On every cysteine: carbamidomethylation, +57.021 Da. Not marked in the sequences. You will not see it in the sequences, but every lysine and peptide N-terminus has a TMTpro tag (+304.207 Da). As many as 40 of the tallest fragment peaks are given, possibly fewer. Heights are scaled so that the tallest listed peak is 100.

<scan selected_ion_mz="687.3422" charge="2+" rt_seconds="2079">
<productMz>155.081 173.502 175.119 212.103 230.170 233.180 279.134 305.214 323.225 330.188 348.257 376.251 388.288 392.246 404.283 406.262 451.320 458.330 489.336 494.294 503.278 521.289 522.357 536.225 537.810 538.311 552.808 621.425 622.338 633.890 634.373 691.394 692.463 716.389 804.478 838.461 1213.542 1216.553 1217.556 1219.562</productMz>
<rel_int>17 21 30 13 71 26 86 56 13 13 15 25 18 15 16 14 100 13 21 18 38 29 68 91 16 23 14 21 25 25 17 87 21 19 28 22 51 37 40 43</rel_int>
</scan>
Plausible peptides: {"ALFSDCNSR": 0.98}
PTMs: only the fixed ones
Monoisotopic mass: 1372.6730 Da
Precursor error: -2.3 ppm
Share of listed intensity explained: 20%
Protein match: Solute carrier organic anion transporter family member 1C1 (Slco1c1, Q9EPZ7)
Position in protein: 475-483
Taxon: Rattus norvegicus
Neutral mass: 1372.670 Da
Peak annotations: [(175.119, "y1"), (305.214, "cleaved tag"), (348.257, "a1"), (376.251, "b1"), (489.336, "b2"), (536.225, "y4"), (838.461, "b5")]

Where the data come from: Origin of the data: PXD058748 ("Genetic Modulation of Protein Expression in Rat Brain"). The sample originates from Rattus norvegicus. Conditions of this sample: material: whole brain. Digestion enzyme: trypsin. Which instrument and fragmentation? Orbitrap Fusion and HCD.